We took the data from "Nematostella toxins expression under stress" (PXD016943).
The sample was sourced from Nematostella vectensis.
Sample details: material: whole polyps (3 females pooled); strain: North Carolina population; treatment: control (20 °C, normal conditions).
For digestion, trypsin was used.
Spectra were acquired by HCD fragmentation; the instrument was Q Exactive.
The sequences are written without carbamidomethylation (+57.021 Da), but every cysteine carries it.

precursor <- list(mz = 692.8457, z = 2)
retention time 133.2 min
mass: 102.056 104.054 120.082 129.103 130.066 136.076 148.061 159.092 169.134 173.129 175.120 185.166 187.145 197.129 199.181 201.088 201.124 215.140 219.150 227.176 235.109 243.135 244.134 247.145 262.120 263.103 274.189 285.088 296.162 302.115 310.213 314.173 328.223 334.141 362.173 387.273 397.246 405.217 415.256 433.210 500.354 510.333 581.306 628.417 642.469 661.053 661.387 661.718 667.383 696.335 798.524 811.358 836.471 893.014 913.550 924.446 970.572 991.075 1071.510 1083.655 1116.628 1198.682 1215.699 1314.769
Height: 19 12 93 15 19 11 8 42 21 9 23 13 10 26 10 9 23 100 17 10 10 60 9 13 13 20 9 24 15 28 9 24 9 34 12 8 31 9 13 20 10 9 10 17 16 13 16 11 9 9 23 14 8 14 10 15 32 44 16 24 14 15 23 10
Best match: [Acetyl]-ASLFLDDGSVYR, high
Modified residues: acetylation on the N-terminus
Chemical formula: C62H93N15O21
Monoisotopic mass: 1383.6670 Da
Share of listed intensity explained: 19%
Protein's organism: Nematostella vectensis
Observed mass: 1383.677 Da
Residues whose order the peaks leave open: A1-S2, G8-Y11
Peak labels:
| m/z | ion |
|---|---|
| 175.120 | y1 +R |
| 581.306 | y5 |
| 696.335 | y6 +D |
| 811.358 | y7 +D |
| 924.446 | y8 +L |
| 1071.510 | y9 +F |
| 201.088 | b2 +[Acetyl]-AS |
| 314.173 | b3 +L |
| 296.162 | b3-18 |
| 120.082 | immonium F |
| 136.076 | immonium Y |